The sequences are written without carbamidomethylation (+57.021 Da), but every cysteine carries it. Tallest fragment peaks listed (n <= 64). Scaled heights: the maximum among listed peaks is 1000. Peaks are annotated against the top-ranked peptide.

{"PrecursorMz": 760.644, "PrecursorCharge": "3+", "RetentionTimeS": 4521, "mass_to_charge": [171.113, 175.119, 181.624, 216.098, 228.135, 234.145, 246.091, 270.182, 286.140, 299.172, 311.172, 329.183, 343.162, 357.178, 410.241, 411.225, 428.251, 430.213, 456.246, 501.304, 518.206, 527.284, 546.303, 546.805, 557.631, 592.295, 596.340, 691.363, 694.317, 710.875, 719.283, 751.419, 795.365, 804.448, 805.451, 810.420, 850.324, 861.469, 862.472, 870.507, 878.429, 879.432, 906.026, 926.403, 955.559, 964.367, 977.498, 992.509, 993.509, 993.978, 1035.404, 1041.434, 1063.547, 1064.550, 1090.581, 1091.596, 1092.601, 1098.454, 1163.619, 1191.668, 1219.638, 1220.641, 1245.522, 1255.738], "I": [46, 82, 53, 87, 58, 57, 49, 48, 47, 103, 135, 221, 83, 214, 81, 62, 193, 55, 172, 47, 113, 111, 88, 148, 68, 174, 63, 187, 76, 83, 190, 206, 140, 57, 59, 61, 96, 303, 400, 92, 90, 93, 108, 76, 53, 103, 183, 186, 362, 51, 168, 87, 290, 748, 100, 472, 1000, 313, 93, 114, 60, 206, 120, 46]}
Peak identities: 175.119 (y1 +R); 694.317 (y5); 795.365 (y6 +T); 926.403 (y7 +M); 1041.434 (y8 +D); 1098.454 (y9 +G); 1245.522 (y10 +F); 719.283 (b6); 850.324 (b7 +M); 964.367 (b8 +N); 1035.404 (b9 +A); 518.206 (b9++)
Proposed peptide: HGYTMEMNAFGDMTNEEFR
Est. probability: 0.99
Other candidates: none close
PTMs: none | Matched intensity: 16% | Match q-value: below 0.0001 | From protein: Cathepsin L (LOC100768693, G3INC5) | Location: 71-89
Probable co-eluting peptide: ADIGVAMGIVGSDVSK [z=2] - 234.145 (y2); 357.178 (b4); 456.246 (b5); 527.284 (b6); 592.295 (y6); 691.363 (y7); 804.448 (y8); 861.469 (y9); 992.509 (y10); 1063.547 (y11); 1219.638 (y13)

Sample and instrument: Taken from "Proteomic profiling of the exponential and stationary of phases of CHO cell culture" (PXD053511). The sample comes from Cricetulus griseus. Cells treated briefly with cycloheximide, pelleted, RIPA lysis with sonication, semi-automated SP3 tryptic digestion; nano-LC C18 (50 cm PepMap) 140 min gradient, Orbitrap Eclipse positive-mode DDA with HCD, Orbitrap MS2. Protein digestion was performed with trypsin. MS instrument: Orbitrap Eclipse | fragmentation: HCD.